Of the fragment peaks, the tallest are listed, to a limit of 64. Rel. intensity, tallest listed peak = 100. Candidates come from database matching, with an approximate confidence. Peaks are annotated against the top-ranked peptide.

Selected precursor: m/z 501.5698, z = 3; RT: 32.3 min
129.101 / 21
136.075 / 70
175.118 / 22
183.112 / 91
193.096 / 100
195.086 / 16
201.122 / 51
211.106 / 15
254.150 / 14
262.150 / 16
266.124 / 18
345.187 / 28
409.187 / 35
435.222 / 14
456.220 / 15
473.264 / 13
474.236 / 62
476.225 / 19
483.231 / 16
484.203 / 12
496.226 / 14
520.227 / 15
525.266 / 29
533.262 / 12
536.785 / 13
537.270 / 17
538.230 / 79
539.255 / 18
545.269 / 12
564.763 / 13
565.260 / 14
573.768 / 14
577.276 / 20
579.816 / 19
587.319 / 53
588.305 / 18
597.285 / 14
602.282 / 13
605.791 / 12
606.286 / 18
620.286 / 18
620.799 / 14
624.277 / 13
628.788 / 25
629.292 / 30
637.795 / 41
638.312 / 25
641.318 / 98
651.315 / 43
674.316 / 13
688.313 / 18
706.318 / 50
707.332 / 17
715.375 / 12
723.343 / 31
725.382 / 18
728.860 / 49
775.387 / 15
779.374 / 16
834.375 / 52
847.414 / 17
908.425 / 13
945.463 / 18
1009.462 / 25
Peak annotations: y1+ (175.118) | a2+ (201.122) | b2-H2O+ (211.106) | y2+ (262.150) | AGH internal (266.124) | y3-CH4SO+ (345.187) | y3+ (409.187) | b9-H2O++ (474.236) | b5-H2O+ (476.225) | b9++ (483.231) | y8-H2O++ (496.226) | y4-H2O+ (520.227) | y4+ (538.230) | b10-NH3++ (539.255) | y9-H2O++ (564.763) | y9-NH3++ (565.260) | y9++ (573.768) | b6-H2O+ (577.276) | y5-CH4SO+ (587.319) | y10++ (602.282) | y11-CH4SO++ (605.791) | y11-H2O++ (628.788) | y11-NH3++ (629.292) | y11++ (637.795) | y5+ (651.315) | b7-H2O+ (706.318) | y6-CH4SO+ (715.375) | y6+ (779.374) | b8-H2O+ (834.375) | y7+ (908.425) | y8-CH4SO+ (945.463) | y8+ (1009.462)
Assignment: EVAGHTEQLQ(deam)M(ox)SR (confident, 99%)
PTMs: deamidation on Q10 and oxidation on M11 | Theoretical neutral mass: 1501.6831 Da | Precursor error: +3.0 ppm | Share of listed intensity explained: 50% | Species: Homo sapiens | Order taken from the database: E1-V2

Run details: Species sampled: Homo sapiens. The sample: strain: Caco2; material: cell lysate immunoprecipitate. The protein sample was treated with trypsin for digestion. Which instrument and fragmentation? Q Exactive HF and HCD.